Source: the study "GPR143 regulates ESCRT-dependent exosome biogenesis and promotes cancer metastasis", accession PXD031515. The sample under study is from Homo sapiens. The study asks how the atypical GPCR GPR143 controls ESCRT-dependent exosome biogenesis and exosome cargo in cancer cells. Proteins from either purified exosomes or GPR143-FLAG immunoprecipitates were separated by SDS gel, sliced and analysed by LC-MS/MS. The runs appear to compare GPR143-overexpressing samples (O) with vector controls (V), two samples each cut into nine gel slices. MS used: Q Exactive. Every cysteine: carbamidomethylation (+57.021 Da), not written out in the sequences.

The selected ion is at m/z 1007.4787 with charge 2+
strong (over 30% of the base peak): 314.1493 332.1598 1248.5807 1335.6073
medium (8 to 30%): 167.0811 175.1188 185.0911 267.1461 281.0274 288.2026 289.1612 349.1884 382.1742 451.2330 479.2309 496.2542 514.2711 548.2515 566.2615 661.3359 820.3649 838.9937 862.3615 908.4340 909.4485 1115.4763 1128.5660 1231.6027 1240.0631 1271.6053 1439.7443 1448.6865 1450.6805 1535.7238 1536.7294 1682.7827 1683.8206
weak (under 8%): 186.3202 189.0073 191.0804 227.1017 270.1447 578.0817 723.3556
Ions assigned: y1 175.1188, y3 289.1612, y8 908.4340, y11 1248.5807, y12 1335.6073, y13 1448.6865, y14 1535.7238, y15 1682.7827, b2 185.0911, b3 332.1598, b4 479.2309, b5 566.2615, b2-H2O 167.0811, b3-H2O 314.1493, b5-H2O 548.2515, b6-H2O 661.3359, a4 451.2330, internal SFF 382.1742, y8 13C 909.4485, y14 13C 1536.7294
Ranked matches:
  PSFFSISPQDCQFALGGR (very high, 99%)
Modified residues: only the fixed ones | Molecular formula: C90H132N24O27S | Error: +0.7 ppm | From protein: Alpha-mannosidase 2x (MAN2A2, P49641) | Location: 106-123 | Neutral mass: 2012.943 Da | Stretches of unproven order: P1-S2, P8-D10, C11-L15